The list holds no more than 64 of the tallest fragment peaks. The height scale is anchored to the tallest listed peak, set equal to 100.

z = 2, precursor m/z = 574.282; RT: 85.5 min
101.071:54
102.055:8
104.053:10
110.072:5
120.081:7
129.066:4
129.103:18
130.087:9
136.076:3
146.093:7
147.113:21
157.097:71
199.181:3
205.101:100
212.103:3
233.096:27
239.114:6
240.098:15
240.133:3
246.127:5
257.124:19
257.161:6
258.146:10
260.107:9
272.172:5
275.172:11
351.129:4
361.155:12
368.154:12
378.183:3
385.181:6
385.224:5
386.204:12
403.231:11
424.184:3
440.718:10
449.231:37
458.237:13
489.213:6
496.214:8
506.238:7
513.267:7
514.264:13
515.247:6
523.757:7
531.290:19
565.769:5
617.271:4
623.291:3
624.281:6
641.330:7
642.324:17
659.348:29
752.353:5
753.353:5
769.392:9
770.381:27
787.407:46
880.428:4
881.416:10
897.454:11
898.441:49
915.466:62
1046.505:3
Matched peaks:
101.071  imm Q
104.053  imm M
129.103  y1-H2O
130.087  y1-NH3
147.113  y1
205.101  a2
233.096  b2
257.124  int QQ
257.161  y2-H2O
258.146  y2-NH3
275.172  y2
361.155  b3
385.181  int QQQ
386.204  y3-NH3
403.231  y3
458.237  y7++
489.213  b4
514.264  y4-NH3
531.290  y4
565.769  precursor-NH3++
617.271  b5
642.324  y5-NH3
659.348  y5
770.381  y6-NH3
787.407  y6
898.441  y7-NH3
915.466  y7
Putative peptide: MTQQQQQQK
Confidence: 85%
Other possibilities: TMQQQQQQK, probability 10%
Chemical formula: C45H78N16O17S
Backbone bonds with an ion: 7 of 8
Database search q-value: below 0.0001
Neutral mass: 1146.549 Da

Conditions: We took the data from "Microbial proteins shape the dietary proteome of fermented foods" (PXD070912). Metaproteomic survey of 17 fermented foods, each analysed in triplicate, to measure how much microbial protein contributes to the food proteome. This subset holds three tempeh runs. Sample conditions: material: tempeh; extract: SDS lysate, S-Trap tryptic peptides. enzyme=trypsin. The fragmentation method was HCD, and the measurements were made on Orbitrap Exploris 480.